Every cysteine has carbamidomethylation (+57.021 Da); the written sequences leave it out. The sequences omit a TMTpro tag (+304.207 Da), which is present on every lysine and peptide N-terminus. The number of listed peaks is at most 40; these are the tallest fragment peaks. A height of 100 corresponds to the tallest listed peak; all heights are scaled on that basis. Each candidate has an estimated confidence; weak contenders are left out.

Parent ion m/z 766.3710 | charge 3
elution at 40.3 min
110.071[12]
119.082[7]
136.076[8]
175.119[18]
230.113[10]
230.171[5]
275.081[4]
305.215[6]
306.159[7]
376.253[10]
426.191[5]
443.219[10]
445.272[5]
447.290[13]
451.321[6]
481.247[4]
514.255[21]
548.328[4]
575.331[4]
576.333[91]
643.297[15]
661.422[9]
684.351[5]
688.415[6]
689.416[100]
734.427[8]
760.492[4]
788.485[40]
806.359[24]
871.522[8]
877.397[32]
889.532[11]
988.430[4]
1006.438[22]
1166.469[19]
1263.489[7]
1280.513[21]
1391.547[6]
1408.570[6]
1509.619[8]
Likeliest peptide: AAELVTQNCEAYEAHMR (99%)
Modifications: only the fixed ones
Error: +0.5 ppm
Protein: Selenocysteine lyase (SCLY, Q96I15)
Location: 308-324
Organism: Homo sapiens
Precursor neutral mass: 2296.091 Da
Peak annotations: y1 at 175.119, y2 at 306.159, y3 at 443.219, y4 at 514.255, y5 at 643.297, y6 at 806.359, y7 at 877.397, y8 at 1006.438, y9 at 1166.469, y10 at 1280.513, y11 at 1408.570, y12 at 1509.619, b1 at 376.253, b2 at 447.290, b3 at 576.333, b4 at 689.416, b5 at 788.485, b6 at 889.532, y3-NH3 at 426.191, y8-H2O at 988.430, y10-NH3 at 1263.489, y11-NH3 at 1391.547, b6-H2O at 871.522, a4 at 661.422, a5 at 760.492, int(TQ) at 230.113, int(NC) at 275.081, Imm-H at 110.071, Imm-Y at 136.076, intact tag at 305.215

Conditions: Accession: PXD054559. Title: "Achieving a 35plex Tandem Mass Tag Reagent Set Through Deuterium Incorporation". The origin of the sample is Homo sapiens. The sample: material: cells. The protease used was trypsin. Acquired with HCD fragmentation.